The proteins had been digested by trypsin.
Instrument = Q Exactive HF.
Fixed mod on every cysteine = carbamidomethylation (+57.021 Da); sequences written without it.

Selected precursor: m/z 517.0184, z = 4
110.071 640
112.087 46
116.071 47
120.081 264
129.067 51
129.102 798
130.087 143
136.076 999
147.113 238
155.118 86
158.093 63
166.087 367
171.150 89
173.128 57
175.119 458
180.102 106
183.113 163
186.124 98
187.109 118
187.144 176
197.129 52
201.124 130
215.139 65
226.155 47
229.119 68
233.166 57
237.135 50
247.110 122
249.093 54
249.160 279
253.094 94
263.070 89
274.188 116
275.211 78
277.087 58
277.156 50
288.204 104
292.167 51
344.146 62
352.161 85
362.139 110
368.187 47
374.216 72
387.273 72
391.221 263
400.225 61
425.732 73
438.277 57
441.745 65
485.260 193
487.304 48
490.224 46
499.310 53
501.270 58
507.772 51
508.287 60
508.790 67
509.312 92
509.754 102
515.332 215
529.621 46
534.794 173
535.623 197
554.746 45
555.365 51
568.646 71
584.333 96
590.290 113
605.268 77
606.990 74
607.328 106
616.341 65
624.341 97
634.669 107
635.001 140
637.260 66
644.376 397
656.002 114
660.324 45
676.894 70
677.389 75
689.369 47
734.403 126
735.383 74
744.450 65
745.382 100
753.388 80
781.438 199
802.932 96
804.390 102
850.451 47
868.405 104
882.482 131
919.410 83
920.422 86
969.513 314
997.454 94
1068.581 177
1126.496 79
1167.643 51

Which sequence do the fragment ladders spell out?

Taking the precursor at m/z 517.0184 with its charge of 4+, we get a neutral mass of 2064.044 Da.

For the y series, read from the C-terminus and start from water plus a proton (19.018):
y1 175.119: +156.101 = R
y2 288.204: +113.085 = L/I
y3 387.273: +99.069 = V
y4 515.332: +128.059 = Q
y5 644.376: +129.044 = E
y6 781.438: +137.062 = H
y7 882.482: +101.044 = T
y8 969.513: +87.031 = S
y9 1068.581: +99.068 = V
y10 1167.643: +99.062 = V
From the final y ion to the full peptide (MH+): 897.41 = residues left unassigned

Series: b; read from: N-terminus; start: a proton (1.007):
b2 247.110: +246.103 = a mass that would fit M(+15.99) + V
b3 362.139: +115.029 = D

b 362.139 plus y 1167.643 differs from the neutral mass plus two protons by 536.28 = residues left unassigned

Partial sequence: [246.103]D[536.28]VVSTHEQVLR. L stands for leucine or isoleucine, which have the same mass.

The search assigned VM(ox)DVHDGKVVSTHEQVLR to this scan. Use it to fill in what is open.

246.103 Da is VM(ox), whose residues add up to 246.104.
536.28 Da is VHDGK, whose residues add up to 536.271.
Peptide mass: 2064.042 Da (calculated).

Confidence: 0.99
What each peak is:
- 175.119: y1
- 288.204: y2
- 387.273: y3
- 515.332: y4
- 644.376: y5
- 781.438: y6
- 391.221: y6++
- 882.482: y7
- 441.745: y7++
- 969.513: y8
- 485.260: y8++
- 1068.581: y9
- 534.794: y9++
- 1167.643: y10
- 584.333: y10++
- 676.894: y12++
- 734.403: y13++
- 802.932: y14++
- 535.623: y14+++
- 568.646: y15+++
- 606.990: y16+++
- 656.002: y17+++
- 247.110: b2
- 362.139: b3
- 158.093: y1-NH3
- 183.113: b2-CH4SO
- 352.161: internal-DVH
- 110.071: Imm-H
- 112.087: Imm-R-NH3
- 607.328: y16+++ isotope